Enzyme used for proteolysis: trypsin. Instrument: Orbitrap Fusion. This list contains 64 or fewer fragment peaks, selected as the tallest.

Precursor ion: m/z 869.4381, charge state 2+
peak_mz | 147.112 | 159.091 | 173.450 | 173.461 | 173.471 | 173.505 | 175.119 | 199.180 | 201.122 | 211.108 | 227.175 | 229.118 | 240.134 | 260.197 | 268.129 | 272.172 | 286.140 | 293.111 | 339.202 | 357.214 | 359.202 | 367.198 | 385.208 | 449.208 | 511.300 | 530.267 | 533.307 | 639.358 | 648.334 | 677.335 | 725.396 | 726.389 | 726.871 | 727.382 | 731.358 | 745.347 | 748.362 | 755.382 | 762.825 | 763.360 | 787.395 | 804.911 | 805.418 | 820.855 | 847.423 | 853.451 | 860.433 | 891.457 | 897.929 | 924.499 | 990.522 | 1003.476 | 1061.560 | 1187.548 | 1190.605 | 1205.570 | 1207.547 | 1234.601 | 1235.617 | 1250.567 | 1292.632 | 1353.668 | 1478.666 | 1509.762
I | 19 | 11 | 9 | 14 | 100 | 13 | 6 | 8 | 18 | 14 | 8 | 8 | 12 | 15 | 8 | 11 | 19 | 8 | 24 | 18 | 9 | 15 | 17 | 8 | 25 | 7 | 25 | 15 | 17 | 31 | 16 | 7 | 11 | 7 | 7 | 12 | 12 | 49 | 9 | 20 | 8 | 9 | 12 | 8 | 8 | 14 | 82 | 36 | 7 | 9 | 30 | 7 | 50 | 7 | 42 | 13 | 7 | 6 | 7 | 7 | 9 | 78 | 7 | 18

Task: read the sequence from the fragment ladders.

The neutral mass is 1736.862 Da for the 2+ precursor at m/z 869.4381.

y series, reading in from the C-terminus, initial value water plus a proton (19.018):
y1 147.112: +128.094 = K
y2 260.197: +113.085 = L/I
y4 533.307: +273.110 = tentatively S + W, order unknown
y5 648.334: +115.027 = D
y6 763.360: +115.026 = D
y7 891.457: +128.097 = K
y8 990.522: +99.065 = V
y9 1061.560: +71.038 = A
y10 1190.605: +129.045 = E
y11 1353.668: +163.063 = Y
y(n) 1509.762: +156.094 = tentatively R, or G + V, order unknown
What is left from the last y ion to MH+: 228.11 = tentatively D + L/I, or E + V, or M + P, order unknown

The b series is read from the N-terminus and starts from a proton (1.007):
b2 229.118: +228.111 = tentatively D + L/I, or E + V, or M + P, order unknown
b3 286.140: +57.022 = G
b4 385.208: +99.068 = V
b(n) 847.423: +462.215 = an unresolved gap
b(n) 1205.570: +358.147 = an unresolved gap
b(n) 1478.666: +273.096 = tentatively S + W, order unknown
From the last b ion to the whole peptide (MH+, less water): 241.19 = tentatively K + L/I, order unknown

Putting the steps together: <gap 228.111>GVYEAVKDD<gap 273.096>LK. This is not a full sequence. L is written for L/I.

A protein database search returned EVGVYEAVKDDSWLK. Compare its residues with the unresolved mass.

The gap of 228.111 is EV, calculated 228.111.
The gap of 273.096 is SW, calculated 273.111.
Peptide mass: 1736.862 Da (calculated).

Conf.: 0.99
Fragment assignments: p-H2O 2+ at 860.433; y11 at 1353.668; y9 at 1061.560; y13 2+ at 755.382; y10 at 1190.605; y7 at 891.457; y11 2+ at 677.335; y8 at 990.522; y4 at 533.307; y6 at 763.360; b3 at 286.140; y1 at 147.112; a2 at 201.122; y13 at 1509.762; a4 at 357.214; b4 at 385.208; y5 at 648.334; b4-H2O at 367.198; y2 at 260.197; b2-H2O at 211.108; b11 at 1205.570; y14 2+ M+1 at 805.418; y6-H2O at 745.347; immonium W at 159.091; y12 2+ at 726.871; y14 2+ at 804.911; b3-H2O at 268.129; internal-YE at 293.111; b8 at 847.423; b2 at 229.118; b13 at 1478.666; b5-H2O at 530.267; b11-H2O at 1187.548